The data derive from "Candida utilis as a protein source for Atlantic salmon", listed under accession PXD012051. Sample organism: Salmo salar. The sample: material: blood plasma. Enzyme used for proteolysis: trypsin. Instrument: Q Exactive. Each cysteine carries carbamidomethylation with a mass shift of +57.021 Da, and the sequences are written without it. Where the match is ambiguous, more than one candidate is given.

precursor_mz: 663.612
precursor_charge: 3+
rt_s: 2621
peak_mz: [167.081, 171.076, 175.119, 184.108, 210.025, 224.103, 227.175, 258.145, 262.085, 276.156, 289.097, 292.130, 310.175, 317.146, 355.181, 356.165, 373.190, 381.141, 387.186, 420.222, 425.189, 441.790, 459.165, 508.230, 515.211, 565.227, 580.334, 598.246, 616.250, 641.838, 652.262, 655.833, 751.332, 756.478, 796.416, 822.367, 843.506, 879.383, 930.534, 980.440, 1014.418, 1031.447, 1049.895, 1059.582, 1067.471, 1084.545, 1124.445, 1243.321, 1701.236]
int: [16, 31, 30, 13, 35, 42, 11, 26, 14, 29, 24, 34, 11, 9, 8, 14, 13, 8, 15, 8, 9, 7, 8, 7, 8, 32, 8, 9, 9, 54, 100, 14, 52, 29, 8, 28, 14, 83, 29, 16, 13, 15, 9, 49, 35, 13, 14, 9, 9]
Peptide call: QMLCTCQSTGAVSCEEK (0.99)
PTMs: only the fixed ones
Calculated mass: 1987.8108 Da
Backbone bonds with an ion: 9 of 16
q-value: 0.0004
Organism: Salmo salar
Measured neutral mass: 1987.814 Da
Order taken from the database: Q1-L3, C4-Q7, C14-E15, E16-K17
Fragment annotation:
m/z 652.26: y5
m/z 879.38: y8
m/z 751.33: y6
m/z 1067.47: y10
m/z 565.23: y4
m/z 276.16: y2
m/z 822.37: y7
m/z 258.15: y2-H2O
m/z 289.10: CQ internal
m/z 980.44: y9
m/z 387.19: y3-H2O
m/z 262.09: CT internal
m/z 356.17: b3-NH3
m/z 373.19: b3
m/z 317.15: QST internal
m/z 616.25: b5-H2O
m/z 355.18: b3-H2O
m/z 515.21: b4-H2O